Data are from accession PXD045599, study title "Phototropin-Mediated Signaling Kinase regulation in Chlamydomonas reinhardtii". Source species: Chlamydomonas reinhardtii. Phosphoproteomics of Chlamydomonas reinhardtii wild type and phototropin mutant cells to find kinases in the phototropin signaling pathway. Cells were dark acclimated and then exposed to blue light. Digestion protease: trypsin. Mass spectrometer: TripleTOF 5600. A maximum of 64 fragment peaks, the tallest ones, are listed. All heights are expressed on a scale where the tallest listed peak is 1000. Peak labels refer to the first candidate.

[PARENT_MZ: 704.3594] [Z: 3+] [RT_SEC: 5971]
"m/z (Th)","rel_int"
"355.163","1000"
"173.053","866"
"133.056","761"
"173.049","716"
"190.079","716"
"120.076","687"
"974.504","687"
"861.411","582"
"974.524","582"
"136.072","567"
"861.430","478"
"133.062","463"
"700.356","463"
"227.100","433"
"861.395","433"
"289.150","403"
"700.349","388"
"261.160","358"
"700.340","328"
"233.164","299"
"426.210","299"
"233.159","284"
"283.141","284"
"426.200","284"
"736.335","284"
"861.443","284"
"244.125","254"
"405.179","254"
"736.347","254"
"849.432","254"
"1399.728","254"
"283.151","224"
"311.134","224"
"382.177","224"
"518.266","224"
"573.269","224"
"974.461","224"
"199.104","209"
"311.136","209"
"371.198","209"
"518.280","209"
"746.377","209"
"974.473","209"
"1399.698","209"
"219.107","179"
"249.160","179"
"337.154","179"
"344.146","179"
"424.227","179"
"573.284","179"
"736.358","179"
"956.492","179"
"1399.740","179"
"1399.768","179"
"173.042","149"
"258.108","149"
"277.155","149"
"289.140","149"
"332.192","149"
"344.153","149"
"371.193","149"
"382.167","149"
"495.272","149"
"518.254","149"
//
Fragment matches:
- int PEQ, 355.16
- y(2)-17, 173.05
- y(2), 190.08
- y(1), 133.06
- b(8), 861.40
- y(3), 289.15
- b(2), 261.16
- a(2), 233.16
- int PEQA, 426.20
- int PEQAFY, 736.34
- int FAGE, 405.18
- int AFY, 382.18
- b(5), 518.27
- int PEQAF, 573.27
- b(7), 746.38
- b(9), 974.47
- b(13), 1399.70
- int PEQ-18, 337.15
- int LDD, 344.15
- int FYL, 424.23
- int AGE, 258.11
- b(3), 332.19
- int AGEL, 371.19
Peptide call: IFAGELDDLPEQAFYLVGN - 99%
PTMs: none
Theoretical neutral mass: 2110.0259 Da
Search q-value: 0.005
Termini: one end was not made by the enzyme